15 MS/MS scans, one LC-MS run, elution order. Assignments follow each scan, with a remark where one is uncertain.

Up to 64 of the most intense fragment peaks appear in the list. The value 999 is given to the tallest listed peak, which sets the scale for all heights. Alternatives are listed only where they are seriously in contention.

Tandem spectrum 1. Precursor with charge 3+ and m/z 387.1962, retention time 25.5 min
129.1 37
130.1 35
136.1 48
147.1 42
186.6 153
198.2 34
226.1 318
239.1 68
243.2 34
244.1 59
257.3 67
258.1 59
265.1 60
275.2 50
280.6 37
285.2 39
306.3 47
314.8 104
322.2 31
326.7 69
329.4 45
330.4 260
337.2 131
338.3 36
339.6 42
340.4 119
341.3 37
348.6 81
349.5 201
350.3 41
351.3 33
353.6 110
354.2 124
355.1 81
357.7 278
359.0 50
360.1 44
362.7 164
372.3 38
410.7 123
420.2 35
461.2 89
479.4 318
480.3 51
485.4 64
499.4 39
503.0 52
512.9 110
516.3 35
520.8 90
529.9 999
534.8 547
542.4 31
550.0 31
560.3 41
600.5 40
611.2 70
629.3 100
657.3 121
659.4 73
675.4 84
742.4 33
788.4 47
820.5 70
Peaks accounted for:
y1 147.1
y2 275.2
y3 372.3
y4 485.4
y5 600.5
y6 657.3
y7 820.5
y7^2+ 410.7
y8^2+ 479.4
y9^2+ 529.9
b3 340.4
b5 560.3
b6 675.4
b7 788.4
y3-18 354.2
b3-18 322.2
imm(Y) 136.1
What it could be:
1) TTHYGS[Formyl]LPQK	good

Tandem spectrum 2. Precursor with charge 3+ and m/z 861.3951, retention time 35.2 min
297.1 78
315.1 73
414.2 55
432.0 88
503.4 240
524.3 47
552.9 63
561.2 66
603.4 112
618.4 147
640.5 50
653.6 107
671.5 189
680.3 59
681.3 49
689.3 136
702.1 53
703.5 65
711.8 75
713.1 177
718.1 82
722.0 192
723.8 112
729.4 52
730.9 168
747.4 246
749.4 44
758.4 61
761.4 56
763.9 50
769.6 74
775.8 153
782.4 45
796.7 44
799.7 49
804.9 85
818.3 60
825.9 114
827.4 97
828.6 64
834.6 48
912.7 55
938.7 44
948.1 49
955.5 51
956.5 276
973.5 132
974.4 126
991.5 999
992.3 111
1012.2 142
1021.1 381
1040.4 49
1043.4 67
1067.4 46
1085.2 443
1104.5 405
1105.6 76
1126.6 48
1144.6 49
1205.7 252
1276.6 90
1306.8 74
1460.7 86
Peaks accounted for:
y4 503.4
y5 618.4
y6 747.4
y7^2+ 432.0
y8 991.5
y9 1104.5
y9^2+ 552.9
y10 1205.7
y10^2+ 603.4
y11 1306.8
y13^2+ 761.4
y14^2+ 804.9
y17^2+ 956.5
y18^2+ 1021.1
y19^2+ 1085.2
y19^3+ 723.8
y21^3+ 775.8
b3 315.1
b4 414.2
b6 671.5
b7 758.4
b12 1276.6
b13^2+ 689.3
b19^2+ 1040.4
y6-18 729.4
y8-18 973.5
y18-18^2+ 1012.2
b3-18 297.1
b5-18 524.3
b8-18 827.4
b10-18 1043.4
b14-18 1460.7
b14-18^2+ 730.9
y8 13C 992.3
y9 13C 1105.6
What it could be:
1) [Formyl]-NDGVKESSESTNTTIEDEDTKVR	good

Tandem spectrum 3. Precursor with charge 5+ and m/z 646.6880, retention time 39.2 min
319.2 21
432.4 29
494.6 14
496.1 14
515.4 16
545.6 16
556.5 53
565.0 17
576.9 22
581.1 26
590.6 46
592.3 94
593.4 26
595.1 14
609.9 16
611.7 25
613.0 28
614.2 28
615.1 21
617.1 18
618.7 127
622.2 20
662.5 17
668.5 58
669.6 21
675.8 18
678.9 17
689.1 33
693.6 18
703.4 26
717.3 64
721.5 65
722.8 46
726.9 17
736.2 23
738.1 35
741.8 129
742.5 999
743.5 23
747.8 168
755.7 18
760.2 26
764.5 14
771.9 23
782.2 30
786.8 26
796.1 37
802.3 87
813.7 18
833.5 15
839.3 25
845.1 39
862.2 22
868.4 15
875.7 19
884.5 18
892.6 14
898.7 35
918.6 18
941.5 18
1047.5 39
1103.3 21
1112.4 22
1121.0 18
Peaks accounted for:
y3 319.2
y4 432.4
y5 592.3
y6 721.5
y6-18 703.4
y5 13C 593.4
What it could be:
1) [Carbamidomethyl]-SATIQMNNATHLQERDEEYGYEC[Carbamidomethyl]LDGK	speculative
2) SATIQM[Carbamidomethyl]NNATHLQERDEEYGYEC[Carbamidomethyl]LDGK	speculative
3) SATIQMNNATH[Carbamidomethyl]LQERDEEYGYEC[Carbamidomethyl]LDGK	speculative
4) SATIQMNNATHLQERD[Carbamidomethyl]EEYGYEC[Carbamidomethyl]LDGK	speculative

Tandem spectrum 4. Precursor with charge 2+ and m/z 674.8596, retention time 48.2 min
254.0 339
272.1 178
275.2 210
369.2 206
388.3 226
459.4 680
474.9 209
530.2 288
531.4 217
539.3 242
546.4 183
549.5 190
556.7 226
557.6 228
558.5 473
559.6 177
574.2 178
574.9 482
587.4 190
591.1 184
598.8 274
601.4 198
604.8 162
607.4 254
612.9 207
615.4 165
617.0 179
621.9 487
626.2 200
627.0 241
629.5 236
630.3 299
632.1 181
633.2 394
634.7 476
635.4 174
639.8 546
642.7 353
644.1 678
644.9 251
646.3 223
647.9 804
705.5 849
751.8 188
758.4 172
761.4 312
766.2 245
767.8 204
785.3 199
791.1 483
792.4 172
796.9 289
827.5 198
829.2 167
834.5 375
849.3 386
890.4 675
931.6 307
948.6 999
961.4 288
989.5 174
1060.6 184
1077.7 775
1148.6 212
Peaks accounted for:
y2 275.2
y3 388.3
y4 459.4
y5 558.5
y6 705.5
y7 834.5
y8 948.6
y8^2+ 474.9
y9 1077.7
y9^2+ 539.3
y10 1148.6
y10^2+ 574.9
b3 272.1
b8 890.4
b9 961.4
y9-17 1060.6
b6-18 626.2
y5 13C 559.6
What it could be:
1) AT[Formyl]AENEFVALKK	tentative
2) [Formyl]-ATAENEFVALKK	speculative

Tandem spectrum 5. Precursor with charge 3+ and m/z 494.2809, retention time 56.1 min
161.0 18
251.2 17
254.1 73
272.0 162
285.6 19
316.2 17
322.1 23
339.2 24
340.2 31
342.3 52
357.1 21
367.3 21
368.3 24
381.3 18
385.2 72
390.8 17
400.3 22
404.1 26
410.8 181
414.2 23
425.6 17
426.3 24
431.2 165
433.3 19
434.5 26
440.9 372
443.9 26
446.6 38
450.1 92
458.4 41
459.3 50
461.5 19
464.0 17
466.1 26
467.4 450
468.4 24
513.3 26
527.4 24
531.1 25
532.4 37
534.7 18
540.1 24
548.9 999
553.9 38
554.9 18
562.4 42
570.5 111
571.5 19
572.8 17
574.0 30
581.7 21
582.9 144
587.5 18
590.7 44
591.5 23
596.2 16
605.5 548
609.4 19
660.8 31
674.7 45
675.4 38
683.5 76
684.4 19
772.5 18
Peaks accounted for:
y3 400.3
y4 513.3
y5 570.5
y6 683.5
y6^2+ 342.3
y7^2+ 410.8
y8^2+ 467.4
y9^2+ 548.9
b3 385.2
b3-18 367.3
a3 357.1
b2 or y2 272.0
y10^2+ or b10^2+ 605.5
y5 13C 571.5
y6 13C 684.4
What it could be:
1) [Formyl]-DQLYLHIGLKPR	fair

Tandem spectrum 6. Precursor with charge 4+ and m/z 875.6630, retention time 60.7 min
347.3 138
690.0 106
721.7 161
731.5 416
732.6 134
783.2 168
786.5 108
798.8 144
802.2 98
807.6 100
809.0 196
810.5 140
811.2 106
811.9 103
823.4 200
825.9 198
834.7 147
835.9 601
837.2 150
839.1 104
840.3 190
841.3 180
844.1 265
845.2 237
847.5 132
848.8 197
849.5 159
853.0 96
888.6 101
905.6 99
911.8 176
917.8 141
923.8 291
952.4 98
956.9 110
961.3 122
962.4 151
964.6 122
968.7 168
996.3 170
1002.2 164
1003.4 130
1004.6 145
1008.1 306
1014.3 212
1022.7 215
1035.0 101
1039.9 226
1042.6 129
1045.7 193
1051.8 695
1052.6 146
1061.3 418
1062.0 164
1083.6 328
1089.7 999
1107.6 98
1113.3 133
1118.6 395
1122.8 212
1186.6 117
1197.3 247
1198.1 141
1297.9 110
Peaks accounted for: none made
What it could be: no reliable match

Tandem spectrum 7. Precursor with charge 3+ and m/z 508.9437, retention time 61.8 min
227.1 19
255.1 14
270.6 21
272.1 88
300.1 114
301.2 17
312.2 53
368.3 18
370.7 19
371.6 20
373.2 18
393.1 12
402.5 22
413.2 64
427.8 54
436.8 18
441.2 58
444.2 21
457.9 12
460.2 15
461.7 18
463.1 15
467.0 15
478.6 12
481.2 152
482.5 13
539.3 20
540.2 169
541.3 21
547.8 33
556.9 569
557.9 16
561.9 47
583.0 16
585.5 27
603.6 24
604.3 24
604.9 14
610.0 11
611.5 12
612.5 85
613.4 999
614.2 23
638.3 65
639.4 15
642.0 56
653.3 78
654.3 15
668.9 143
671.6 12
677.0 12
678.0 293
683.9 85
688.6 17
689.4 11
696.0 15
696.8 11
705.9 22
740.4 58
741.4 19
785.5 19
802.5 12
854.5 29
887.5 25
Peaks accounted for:
y2 312.2
y3 441.2
y4 540.2
y4^2+ 270.6
y5 653.3
y6 740.4
y7 887.5
y7^2+ 444.2
y9^2+ 556.9
y10^2+ 613.4
y11^2+ 678.0
b2 300.1
b3 413.2
b5 638.3
y9-18^2+ 547.8
y10-18^2+ 604.3
y11-18^2+ 668.9
b7-18^2+ 427.8
a2 272.1
y4 13C 541.3
b5 13C 639.4
y5 13C 654.3
y6 13C 741.4
What it could be:
1) [Carbamidomethyl]-IELPQFSIVEHR	fair

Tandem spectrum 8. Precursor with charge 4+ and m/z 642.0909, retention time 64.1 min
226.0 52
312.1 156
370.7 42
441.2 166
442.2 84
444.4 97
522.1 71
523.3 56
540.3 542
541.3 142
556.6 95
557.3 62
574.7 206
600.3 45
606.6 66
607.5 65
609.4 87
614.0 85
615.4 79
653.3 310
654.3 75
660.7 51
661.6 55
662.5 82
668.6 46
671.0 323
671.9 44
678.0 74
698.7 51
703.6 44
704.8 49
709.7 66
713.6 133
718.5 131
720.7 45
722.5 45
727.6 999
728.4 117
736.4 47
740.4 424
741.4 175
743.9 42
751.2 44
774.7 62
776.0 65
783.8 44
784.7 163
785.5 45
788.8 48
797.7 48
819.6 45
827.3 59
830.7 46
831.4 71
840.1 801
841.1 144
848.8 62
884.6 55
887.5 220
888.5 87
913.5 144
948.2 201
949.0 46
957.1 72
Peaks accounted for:
y2 312.1
y3 441.2
y4 540.3
y5 653.3
y6 740.4
y6^2+ 370.7
y7 887.5
y7^2+ 444.4
y11^2+ 678.0
b13^2+ 671.0
b14^2+ 727.6
b15^2+ 776.0
b16^2+ 840.1
b17^2+ 913.5
b17^3+ 609.4
b18^2+ 957.1
y6-18 722.5
b14-18^2+ 718.5
b18-18^2+ 948.2
y4 13C 541.3
y5 13C 654.3
y6 13C 741.4
y7 13C 888.5
What it could be:
1) [Formyl]-GGDKAVTGVERIELPQFSIVEHR	speculative
2) GGDKAVT[Formyl]GVERIELPQFSIVEHR	speculative

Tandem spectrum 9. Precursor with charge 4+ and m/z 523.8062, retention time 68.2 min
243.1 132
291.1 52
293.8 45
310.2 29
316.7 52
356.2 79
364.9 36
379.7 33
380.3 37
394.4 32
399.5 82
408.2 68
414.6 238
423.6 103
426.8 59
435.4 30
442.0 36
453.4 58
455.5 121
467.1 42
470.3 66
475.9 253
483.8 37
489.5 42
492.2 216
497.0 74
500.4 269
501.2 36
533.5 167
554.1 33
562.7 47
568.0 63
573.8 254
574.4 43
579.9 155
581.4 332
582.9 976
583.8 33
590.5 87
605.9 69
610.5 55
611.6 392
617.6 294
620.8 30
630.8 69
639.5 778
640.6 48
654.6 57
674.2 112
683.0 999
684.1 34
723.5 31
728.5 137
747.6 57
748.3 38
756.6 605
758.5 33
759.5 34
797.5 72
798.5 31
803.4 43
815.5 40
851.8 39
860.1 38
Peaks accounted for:
y7^2+ 475.9
y8^2+ 533.5
y9^2+ 582.9
y10^2+ 639.5
y11^2+ 683.0
y12^2+ 756.6
y14^3+ 579.9
y15^3+ 617.6
b2 243.1
b3 356.2
b4 453.4
b5 581.4
b6 728.5
b7 815.5
y11-18^2+ 674.2
y9-18^2+ or y14-18^3+ 573.8
What it could be:
1) IELPQFSIVDYK[Carbamidomethyl]LITKK	tentative
2) IELPQFSIVDYKLITK[Carbamidomethyl]K	speculative

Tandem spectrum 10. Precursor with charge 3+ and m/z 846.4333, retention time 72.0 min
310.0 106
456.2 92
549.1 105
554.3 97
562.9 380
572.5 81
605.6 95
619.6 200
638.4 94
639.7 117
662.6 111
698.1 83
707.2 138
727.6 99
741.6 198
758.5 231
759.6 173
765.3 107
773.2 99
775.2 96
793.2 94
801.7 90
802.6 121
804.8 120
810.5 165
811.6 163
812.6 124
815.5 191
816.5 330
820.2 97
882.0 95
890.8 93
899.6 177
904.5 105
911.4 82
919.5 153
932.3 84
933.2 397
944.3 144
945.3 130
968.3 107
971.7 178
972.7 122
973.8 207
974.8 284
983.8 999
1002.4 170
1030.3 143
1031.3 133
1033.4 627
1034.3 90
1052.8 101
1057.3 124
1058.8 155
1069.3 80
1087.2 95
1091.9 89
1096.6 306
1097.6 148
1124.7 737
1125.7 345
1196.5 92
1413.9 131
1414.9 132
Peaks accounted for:
y7 899.6
y9 1124.7
y9^2+ 562.9
y13^2+ 804.8
y16^2+ 933.2
y17^2+ 983.8
y18^2+ 1033.4
b6 572.5
b11 1058.8
b14 1413.9
b16^2+ 820.2
b20^2+ 1057.3
b22^2+ 1196.5
b5-17 456.2
b6-18 554.3
y10^2+ or y5-18 619.6
y9 13C 1125.7
b14 13C 1414.9
What it could be:
1) GDDNAVTGVTKIELPQFS[Formyl]IVDYK	good

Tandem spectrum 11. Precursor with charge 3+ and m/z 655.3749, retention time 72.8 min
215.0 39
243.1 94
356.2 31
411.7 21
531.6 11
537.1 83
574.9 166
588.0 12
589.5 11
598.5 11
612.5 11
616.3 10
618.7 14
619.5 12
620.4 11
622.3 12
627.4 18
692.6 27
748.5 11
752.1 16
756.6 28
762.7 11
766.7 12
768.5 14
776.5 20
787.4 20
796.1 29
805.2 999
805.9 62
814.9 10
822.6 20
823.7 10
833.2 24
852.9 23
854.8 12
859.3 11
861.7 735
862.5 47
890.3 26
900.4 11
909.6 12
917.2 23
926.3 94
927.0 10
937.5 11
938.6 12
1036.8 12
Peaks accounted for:
y6 822.6
y6^2+ 411.7
y11^2+ 692.6
y12^2+ 756.6
y13^2+ 805.2
y13^3+ 537.1
y14^2+ 861.7
y14^3+ 574.9
y15^2+ 926.3
b2 243.1
b3 356.2
y13-18^2+ 796.1
y15-18^2+ 917.2
a2 215.0
a7 787.4
y6 13C 823.7
What it could be:
1) IELPQFSIVDYK[Carbamidomethyl]LITK	tentative

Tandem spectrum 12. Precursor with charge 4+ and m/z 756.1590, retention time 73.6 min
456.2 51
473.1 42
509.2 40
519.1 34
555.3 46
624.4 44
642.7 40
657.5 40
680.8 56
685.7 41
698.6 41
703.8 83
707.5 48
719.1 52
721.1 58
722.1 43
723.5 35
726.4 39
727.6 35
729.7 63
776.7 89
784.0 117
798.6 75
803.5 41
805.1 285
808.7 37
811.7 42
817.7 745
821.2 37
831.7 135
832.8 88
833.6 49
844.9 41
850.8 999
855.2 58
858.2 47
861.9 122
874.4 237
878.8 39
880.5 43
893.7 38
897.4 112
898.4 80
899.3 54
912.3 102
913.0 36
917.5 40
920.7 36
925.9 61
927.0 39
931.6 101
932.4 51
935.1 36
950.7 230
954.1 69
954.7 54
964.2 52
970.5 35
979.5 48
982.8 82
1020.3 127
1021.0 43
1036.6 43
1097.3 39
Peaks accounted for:
y8 1036.6
y13^2+ 805.1
y14^2+ 861.9
y16^2+ 982.8
y20^3+ 784.0
y21^3+ 817.7
y22^3+ 850.8
y23^3+ 874.4
y25^3+ 950.7
b5 473.1
y24^3+ or b10-18 912.3
What it could be:
1) GDDNAVTGVTKIELPQFSIVD[Carbamidomethyl]YKLITK	speculative
2) GDDNAVTGVTKIELPQFSIVDYK[Carbamidomethyl]LITK	speculative
3) GDDNAVTGVTK[Carbamidomethyl]IELPQFSIVDYKLITK	speculative
4) GDDNAVTGVTKIELPQFSIVDYKLITK[Carbamidomethyl]	speculative

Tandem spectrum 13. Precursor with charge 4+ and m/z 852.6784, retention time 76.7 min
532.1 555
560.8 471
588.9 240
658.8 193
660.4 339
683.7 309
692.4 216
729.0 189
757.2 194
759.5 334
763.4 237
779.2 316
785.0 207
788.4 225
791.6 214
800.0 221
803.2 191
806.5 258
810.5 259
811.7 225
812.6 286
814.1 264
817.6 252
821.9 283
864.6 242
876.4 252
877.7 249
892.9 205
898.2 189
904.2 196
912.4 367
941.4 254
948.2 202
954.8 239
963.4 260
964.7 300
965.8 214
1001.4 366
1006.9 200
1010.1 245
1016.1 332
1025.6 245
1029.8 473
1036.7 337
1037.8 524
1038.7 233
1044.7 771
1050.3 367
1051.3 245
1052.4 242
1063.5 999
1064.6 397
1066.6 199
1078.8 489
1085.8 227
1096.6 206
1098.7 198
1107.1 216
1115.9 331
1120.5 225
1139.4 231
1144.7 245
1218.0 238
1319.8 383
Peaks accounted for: none made
What it could be: unassigned

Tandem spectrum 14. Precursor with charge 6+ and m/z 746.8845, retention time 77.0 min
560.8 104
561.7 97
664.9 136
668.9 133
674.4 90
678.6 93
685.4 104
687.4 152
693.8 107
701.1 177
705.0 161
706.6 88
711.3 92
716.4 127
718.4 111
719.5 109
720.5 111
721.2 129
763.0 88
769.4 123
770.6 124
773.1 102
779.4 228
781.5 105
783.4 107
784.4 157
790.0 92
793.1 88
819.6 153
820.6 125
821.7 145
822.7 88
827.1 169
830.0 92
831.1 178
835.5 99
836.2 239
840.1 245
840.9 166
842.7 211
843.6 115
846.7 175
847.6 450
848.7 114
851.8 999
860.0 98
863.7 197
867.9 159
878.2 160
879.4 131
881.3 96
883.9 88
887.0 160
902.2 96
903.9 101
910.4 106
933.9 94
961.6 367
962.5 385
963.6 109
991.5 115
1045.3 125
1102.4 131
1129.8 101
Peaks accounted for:
y8 961.6
y23^3+ 851.8
b7 779.4
b9 991.5
What it could be:
1) LGEHNIDVLEGNEQFINAAKIITHPNFNGNTLDNDIMLIK via the M+1 peak	tentative
2) LGEHNIDVLEGNEQFINAAKIITHPNFN[Deamidated]GNTLDNDIMLIK	speculative

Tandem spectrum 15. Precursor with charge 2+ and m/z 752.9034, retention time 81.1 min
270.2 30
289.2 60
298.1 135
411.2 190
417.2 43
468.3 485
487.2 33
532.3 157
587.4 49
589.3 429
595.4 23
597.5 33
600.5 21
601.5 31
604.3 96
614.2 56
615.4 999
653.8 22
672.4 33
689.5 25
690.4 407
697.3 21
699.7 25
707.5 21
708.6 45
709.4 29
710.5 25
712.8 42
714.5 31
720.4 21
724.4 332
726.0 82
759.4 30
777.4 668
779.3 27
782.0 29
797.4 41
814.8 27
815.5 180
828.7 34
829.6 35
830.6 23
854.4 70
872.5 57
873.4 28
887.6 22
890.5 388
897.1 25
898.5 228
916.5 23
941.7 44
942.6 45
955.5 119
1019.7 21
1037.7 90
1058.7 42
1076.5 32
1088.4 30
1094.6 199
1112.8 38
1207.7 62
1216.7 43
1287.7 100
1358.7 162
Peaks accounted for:
y3 289.2
y4 417.2
y5 532.3
y6 589.3
y7 690.4
y8 777.4
y9 890.5
y10 1037.7
y11 1094.6
y12 1207.7
y12^2+ 604.3
b3 298.1
b4 411.2
b5 468.3
b6 615.4
b8 815.5
b9 916.5
b12 1216.7
b13 1287.7
b14 1358.7
y7-18 672.4
y8-18 759.4
y9-18 872.5
y11-18 1076.5
b6-18 597.5
b8-18 797.4
b9-18 898.5
b10-18 955.5
a3 270.2
a6 587.4
What it could be:
1) [Formyl]-LGVLGFLSTGDQAAK	good

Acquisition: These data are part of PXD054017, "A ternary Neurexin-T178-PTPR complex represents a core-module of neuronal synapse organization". Organisms in this study: Mus musculus and Rattus norvegicus. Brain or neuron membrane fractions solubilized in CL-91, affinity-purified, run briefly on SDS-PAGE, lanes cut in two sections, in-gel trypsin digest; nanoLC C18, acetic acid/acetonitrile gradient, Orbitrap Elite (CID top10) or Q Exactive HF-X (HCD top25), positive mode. Recorded for this sample: material: brain membrane fraction; treatment: affinity purification with anti-GBRA1; method: Orbitrap Elite, CID top10. Proteins were cut into peptides with trypsin. Fragment masses are of low resolution, good to about 0.5 m/z.